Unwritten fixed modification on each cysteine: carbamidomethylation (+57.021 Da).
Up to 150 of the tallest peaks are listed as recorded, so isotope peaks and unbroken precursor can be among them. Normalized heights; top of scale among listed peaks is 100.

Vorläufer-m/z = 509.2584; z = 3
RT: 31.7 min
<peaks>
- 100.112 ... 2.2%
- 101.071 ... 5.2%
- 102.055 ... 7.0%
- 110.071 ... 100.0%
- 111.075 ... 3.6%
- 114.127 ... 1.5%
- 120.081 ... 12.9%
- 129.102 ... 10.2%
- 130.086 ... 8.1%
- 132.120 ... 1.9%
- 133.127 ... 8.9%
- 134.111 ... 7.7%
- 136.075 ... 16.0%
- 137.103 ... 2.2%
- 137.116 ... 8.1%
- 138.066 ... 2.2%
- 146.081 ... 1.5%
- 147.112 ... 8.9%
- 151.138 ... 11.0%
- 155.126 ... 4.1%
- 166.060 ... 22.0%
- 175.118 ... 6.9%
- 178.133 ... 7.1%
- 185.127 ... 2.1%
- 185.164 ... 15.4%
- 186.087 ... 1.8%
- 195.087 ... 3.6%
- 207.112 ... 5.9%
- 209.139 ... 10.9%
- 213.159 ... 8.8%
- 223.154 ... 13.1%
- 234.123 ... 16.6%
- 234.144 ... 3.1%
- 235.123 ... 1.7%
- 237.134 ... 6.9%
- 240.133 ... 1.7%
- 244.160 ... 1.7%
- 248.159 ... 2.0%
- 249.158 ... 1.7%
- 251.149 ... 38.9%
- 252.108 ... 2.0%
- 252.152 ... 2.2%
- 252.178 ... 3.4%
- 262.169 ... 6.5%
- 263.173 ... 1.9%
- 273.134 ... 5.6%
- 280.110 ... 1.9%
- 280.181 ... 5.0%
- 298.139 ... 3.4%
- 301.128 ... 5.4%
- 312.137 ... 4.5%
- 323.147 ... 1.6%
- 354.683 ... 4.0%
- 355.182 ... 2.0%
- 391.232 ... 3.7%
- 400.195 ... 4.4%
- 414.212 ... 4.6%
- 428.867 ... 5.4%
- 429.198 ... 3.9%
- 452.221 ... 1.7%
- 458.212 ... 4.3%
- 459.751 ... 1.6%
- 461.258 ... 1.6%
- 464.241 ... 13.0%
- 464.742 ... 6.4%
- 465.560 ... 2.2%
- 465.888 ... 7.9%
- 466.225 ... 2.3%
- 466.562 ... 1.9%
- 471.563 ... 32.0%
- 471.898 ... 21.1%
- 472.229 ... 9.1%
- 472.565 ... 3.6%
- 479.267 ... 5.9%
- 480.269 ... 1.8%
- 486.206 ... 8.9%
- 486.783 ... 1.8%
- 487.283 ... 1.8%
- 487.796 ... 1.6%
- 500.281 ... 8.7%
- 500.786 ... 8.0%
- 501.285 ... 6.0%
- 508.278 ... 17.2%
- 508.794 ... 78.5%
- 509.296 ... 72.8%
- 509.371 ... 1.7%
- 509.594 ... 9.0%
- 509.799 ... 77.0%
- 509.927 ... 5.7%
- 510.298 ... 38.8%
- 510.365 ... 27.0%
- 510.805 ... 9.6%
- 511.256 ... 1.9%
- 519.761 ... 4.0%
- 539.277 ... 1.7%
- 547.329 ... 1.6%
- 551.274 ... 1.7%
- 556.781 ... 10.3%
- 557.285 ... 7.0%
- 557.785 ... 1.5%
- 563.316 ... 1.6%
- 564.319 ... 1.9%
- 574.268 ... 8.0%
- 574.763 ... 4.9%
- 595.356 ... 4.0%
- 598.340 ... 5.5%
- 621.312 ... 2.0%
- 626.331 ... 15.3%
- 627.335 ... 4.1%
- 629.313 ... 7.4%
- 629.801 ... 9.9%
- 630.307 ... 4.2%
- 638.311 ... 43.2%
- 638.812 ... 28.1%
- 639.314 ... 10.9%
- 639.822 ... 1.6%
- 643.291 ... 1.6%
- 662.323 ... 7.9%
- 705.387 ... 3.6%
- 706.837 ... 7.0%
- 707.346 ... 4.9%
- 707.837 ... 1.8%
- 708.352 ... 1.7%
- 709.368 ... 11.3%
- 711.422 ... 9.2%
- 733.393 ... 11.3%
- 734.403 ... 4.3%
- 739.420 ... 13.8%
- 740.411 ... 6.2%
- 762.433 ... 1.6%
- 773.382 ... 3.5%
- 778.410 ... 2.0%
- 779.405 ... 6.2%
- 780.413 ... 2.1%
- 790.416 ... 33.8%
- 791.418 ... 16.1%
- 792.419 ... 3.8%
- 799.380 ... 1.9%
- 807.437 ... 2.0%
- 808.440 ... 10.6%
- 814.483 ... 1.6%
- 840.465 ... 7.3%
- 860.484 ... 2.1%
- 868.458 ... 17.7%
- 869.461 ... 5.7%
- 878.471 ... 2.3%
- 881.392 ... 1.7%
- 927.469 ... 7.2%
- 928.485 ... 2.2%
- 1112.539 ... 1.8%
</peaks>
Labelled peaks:
101.071: imm. Q
102.055: imm. E
110.071: imm. H
111.075: imm. H M+1
120.081: imm. F
129.102: y1-18
130.086: y1-17
136.075: imm. Y
147.112: y1
186.087: internal GQ
195.087: internal HG
223.154: a2
251.149: b2
252.108: internal HGG
252.152: b2 M+1
273.134: internal HY-28
301.128: internal HY
323.147: internal GQH
391.232: y3
400.195: internal GGER
414.212: b3
464.241: y8^2
464.742: y8^2 M+1
471.563: y12^3
471.898: y12^3 M+1
472.229: y12^3 M+2
472.565: y12^3 M+3
486.206: internal HYGQ
519.761: y9-17^2
547.329: y4
556.781: y10^2
557.285: y10^2 M+1
557.785: y10^2 M+2
629.801: y11-17^2
630.307: y11-17^2 M+1
638.311: y11^2
638.812: y11^2 M+1
639.314: y11^2 M+2
706.837: y12^2
733.393: y6
734.403: y6 M+1
773.382: y7-17
790.416: y7
791.418: y7 M+1
792.419: y7 M+2
927.469: y8
Peptide: LHYGQHGGERPFK
Probability: 99%
Modified residues: none
Monoisotopic mass: 1524.7586 Da
Precursor mass error: -3.4 ppm
Explained intensity: 41%
Cleavages seen: 9 of 12
From protein: Sal-like protein 2 (SALL2, Q9Y467)
Precursor neutral mass: 1524.753 Da
Residues whose order the peaks leave open: G4-Q5, G8-E9, P11-F12

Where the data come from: This sample is of Homo sapiens origin. Recorded for this sample: material: cultured cells; method: SILAC triplex (light, medium, heavy), Q Exactive HCD DDA; mixed cell types: embryonic stem cells, embryonic stem cell-derived MSC, bone marrow-derived MSC; extract: cytosolic protein fraction; fraction: 12. Protein cleavage by trypsin. Fragmented using HCD.